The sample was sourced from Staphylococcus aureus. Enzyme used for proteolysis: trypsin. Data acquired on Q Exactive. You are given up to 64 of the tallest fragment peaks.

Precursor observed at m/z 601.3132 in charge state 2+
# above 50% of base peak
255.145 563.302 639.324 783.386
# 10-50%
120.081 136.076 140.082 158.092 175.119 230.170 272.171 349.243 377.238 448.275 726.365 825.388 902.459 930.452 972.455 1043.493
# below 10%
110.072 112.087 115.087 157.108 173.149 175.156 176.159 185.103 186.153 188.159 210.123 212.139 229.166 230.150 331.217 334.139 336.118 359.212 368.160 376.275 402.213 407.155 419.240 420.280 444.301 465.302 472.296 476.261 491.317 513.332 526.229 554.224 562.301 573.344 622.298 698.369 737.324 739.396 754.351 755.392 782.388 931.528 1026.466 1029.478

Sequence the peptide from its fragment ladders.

The precursor at m/z 601.3132, charge 2+, has a neutral mass of 1200.612 Da.

y series, read from the C-terminus, beginning at water plus a proton (19.018):
y1 175.119: +156.101 = R
y2 272.171: +97.052 = P
y3 419.240: +147.069 = F
y4 476.261: +57.021 = G
y5 639.324: +163.063 = Y
y6 754.351: +115.027 = D
y7 825.388: +71.037 = A
Gap between the last y ion and the whole peptide (MH+): 376.23 = F with the terminal +229.16

b ions read from the N-terminal end; the starting point is a proton (1.007):
b1 377.238: +376.231 = F with the terminal +229.16
b2 448.275: +71.037 = A
b3 563.302: +115.027 = D
b4 726.365: +163.063 = Y
b5 783.386: +57.021 = G
b6 930.452: +147.066 = F
Beyond the last b ion, up to the whole peptide (MH+, less water): 253.16 = a gap consistent with P + R

The peptide in the match is (tmt)-FADYGFPR, at 1200.613 Da by calculation.

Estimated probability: 0.99
Fragment annotation:
mz,ion
112.087,immonium R-NH3
120.081,immonium F
136.076,immonium Y
157.108,y1-H2O
158.092,y1-NH3
175.119,y1
230.170,tag ion
255.145,y2-NH3
272.171,y2
336.118,int(DYG)
349.243,a1
368.160,int(YGF)
377.238,b1
402.213,y3-NH3
407.155,int(ADYG)
419.240,y3
420.280,a2
448.275,b2
476.261,y4
563.302,b3
622.298,y5-NH3
639.324,y5
698.369,a4
726.365,b4
737.324,y6-NH3
754.351,y6
755.392,a5
783.386,b5
825.388,y7
902.459,a6
930.452,b6